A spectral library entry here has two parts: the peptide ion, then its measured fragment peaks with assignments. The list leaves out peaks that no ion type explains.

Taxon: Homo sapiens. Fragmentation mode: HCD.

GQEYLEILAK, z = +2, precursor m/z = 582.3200
picco 129.102 int. 130 y1-H2O+
picco 130.086 int. 91 y1-NH3+
picco 136.075 int. 140 imm(Y)
picco 147.113 int. 188 y1+
picco 169.060 int. 670 b2-NH3+
picco 186.087 int. 999 b2+
picco 218.150 int. 293 y2+
picco 298.103 int. 262 b3-NH3+
picco 315.128 int. 275 b3+
picco 331.234 int. 307 y3+
picco 356.218 int. 161 internal LEI
picco 388.187 int. 87 internal EYL-H2O
picco 406.196 int. 147 internal EYL
picco 444.317 int. 244 y4+
picco 519.280 int. 103 internal YLEI
picco 535.239 int. 135 internal EYLE
picco 544.804 int. 63 y9-H2O++
picco 573.362 int. 419 y5+
picco 686.442 int. 572 y6+
picco 849.505 int. 692 y7+
picco 960.544 int. 122 y8-H2O+
picco 978.548 int. 898 y8+
Reliability: 99%

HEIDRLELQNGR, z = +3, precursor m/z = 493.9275
picco 110.072 int. 999 imm(H)
picco 112.087 int. 56 imm(R-NH3)
picco 158.093 int. 184 y1-NH3+
picco 175.119 int. 543 y1+
picco 232.140 int. 317 y2+
picco 239.114 int. 140 a2+
picco 249.098 int. 123 b2-H2O+
picco 267.109 int. 117 b2+
picco 346.184 int. 53 y3+
picco 484.767 int. 194 y8-NH3++
picco 587.327 int. 242 y5+
picco 598.827 int. 99 y10-NH3++
picco 607.340 int. 315 y10++
picco 662.856 int. 136 y11-H2O++
picco 663.347 int. 98 y11-NH3++
picco 671.859 int. 446 y11++
picco 716.368 int. 115 y6+
picco 829.448 int. 150 y7+
Reliability: 99%

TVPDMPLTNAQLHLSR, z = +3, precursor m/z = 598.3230
picco 110.072 int. 11 imm(H)
picco 173.130 int. 615 a2+
picco 175.120 int. 32 y1+
picco 183.150 int. 102 internal PL-CO
picco 185.093 int. 131 internal PD-CO
picco 201.125 int. 155 b2+
picco 211.146 int. 66 internal PL
picco 213.088 int. 741 internal PD
picco 262.153 int. 101 y2+
picco 294.183 int. 11 internal PLT-H2O
picco 312.195 int. 43 internal PLT
picco 342.186 int. 25 internal MPL
picco 344.130 int. 203 internal PDM
picco 375.237 int. 93 y3+
picco 412.745 int. 25 y7++
picco 426.237 int. 28 internal PLTN
picco 469.763 int. 28 y8++
picco 497.275 int. 37 internal PLTNA
picco 511.281 int. 24 y9-H2O++
picco 512.297 int. 215 y4+
picco 520.289 int. 138 y9++
picco 531.617 int. 215 y14+++
picco 531.950 int. 242 y14+++ 13C
picco 554.268 int. 34 internal PDMPL
picco 576.831 int. 68 y10++
picco 616.351 int. 101 y11-H2O++
picco 616.847 int. 123 y11-NH3++
picco 625.360 int. 999 y11++
picco 681.871 int. 12 y12-H2O++
picco 682.368 int. 38 y12-NH3++
picco 690.880 int. 253 y12++
picco 748.391 int. 64 y13++
picco 753.443 int. 123 y6+
picco 787.909 int. 11 y14-H2O++
picco 788.411 int. 26 y14-NH3++
picco 796.919 int. 148 y14++
picco 824.480 int. 110 y7+
picco 938.525 int. 159 y8+
picco 1021.563 int. 10 y9-H2O+
picco 1022.554 int. 34 y9-NH3+
picco 1039.572 int. 260 y9+
picco 1152.652 int. 71 y10+
picco 1249.711 int. 209 y11+
Reliability: 99%

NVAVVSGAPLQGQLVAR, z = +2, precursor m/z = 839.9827
picco 171.113 int. 90 internal VA
picco 186.124 int. 258 a2+
picco 214.118 int. 544 b2+
picco 285.155 int. 803 b3+
picco 384.223 int. 462 b4+
picco 483.289 int. 63 b5+
picco 491.298 int. 68 y9++
picco 643.384 int. 54 y6+
picco 981.582 int. 999 y9+
picco 1052.620 int. 110 y10+
picco 1109.643 int. 546 y11+
picco 1196.674 int. 903 y12+
picco 1295.742 int. 740 y13+
picco 1465.841 int. 81 y15+
Reliability: 99%

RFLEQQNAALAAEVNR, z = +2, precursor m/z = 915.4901
picco 112.087 int. 90 imm(R-NH3)
picco 120.081 int. 200 imm(F)
picco 157.108 int. 111 y1-H2O+
picco 158.092 int. 45 y1-NH3+
picco 175.119 int. 499 y1+
picco 272.135 int. 170 y2-NH3+
picco 287.149 int. 49 b2-NH3+
picco 289.161 int. 72 y2+
picco 371.205 int. 80 y3-NH3+
picco 388.230 int. 240 y3+
picco 494.254 int. 100 b8++
picco 529.770 int. 92 b9++
picco 546.304 int. 110 b4+
picco 586.318 int. 53 b10++
picco 588.308 int. 45 y5+
picco 613.318 int. 38 b11-NH3++
picco 621.831 int. 60 b11++
picco 659.349 int. 70 y6+
picco 674.365 int. 43 b5+
picco 843.464 int. 42 y8+
picco 898.457 int. 108 b7-H2O+
picco 906.482 int. 63 prec-H2O++
picco 906.973 int. 999 prec-NH3++
picco 1028.549 int. 62 y10+
picco 1058.538 int. 126 b9+
picco 1143.619 int. 46 a10+
picco 1156.608 int. 48 y11+
picco 1171.620 int. 82 b10+
picco 1242.647 int. 47 b11+
picco 1284.663 int. 118 y12+
picco 1313.679 int. 43 b12+
picco 1414.735 int. 57 a13+
picco 1442.740 int. 153 b13+
picco 1655.857 int. 37 b15+
picco 1656.845 int. 46 y15-NH3+
picco 1673.850 int. 46 y15+
Reliability: 99%